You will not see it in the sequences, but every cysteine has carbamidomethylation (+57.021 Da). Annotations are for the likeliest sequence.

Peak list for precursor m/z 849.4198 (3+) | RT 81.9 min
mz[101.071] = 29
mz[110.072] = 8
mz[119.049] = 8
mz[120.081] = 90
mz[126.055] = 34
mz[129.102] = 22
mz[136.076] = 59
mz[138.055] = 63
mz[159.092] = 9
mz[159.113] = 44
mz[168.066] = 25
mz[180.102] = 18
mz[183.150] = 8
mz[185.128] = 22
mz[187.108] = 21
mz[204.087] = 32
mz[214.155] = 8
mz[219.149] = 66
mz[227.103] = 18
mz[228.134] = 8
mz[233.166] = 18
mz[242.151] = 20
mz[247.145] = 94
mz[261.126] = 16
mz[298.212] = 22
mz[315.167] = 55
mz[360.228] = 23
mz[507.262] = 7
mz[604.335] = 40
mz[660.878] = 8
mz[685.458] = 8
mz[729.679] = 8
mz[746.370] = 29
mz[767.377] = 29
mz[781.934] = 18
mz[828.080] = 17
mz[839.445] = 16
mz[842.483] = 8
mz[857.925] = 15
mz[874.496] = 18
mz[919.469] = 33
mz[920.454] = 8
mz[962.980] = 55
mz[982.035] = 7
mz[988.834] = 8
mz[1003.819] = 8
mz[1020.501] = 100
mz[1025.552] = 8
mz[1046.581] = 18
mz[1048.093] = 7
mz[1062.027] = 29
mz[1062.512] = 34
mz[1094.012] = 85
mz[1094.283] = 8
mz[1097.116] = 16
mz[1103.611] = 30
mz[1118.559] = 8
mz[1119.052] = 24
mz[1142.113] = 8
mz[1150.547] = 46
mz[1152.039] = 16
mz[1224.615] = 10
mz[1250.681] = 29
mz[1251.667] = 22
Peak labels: y10++ (604.34); y11++ +I (660.88); y13++ +EL (781.93); y14++ +D (839.45); y15++ +C (919.47); y16++ +S (962.98); y17++ +D (1020.50); y18++ +M(ox) (1094.01); y18+++ (729.68); y19++ +I (1150.55); b2+ +VF (247.15); b3+ +I (360.23); b4+ +M(ox) (507.26); y19-CH4SO++ (1118.56); a2+ (219.15); precursor-CH4SO+++ (828.08); internal PE (227.10); internal LN (228.13); internal IM(ox) (261.13); imm. F (120.08); imm. Y (136.08)
Interpretation: VFIM(ox)DSCDELIPEYLNFIRGV - 90%
Modified residues: oxidation on M4 | Molecular formula: C115H176N26O35S2 | Error: +5.6 ppm | Intensity explained: 49% | Organism: Homo sapiens

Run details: The sample is from Homo sapiens. The sample: strain: Jurkat; extract: K-GG peptide immunoprecipitation; method: SILAC triple labelling (light/medium/heavy), basic reversed-phase fractionation; fraction: basic reversed-phase fraction 6. Fragmentation | HCD.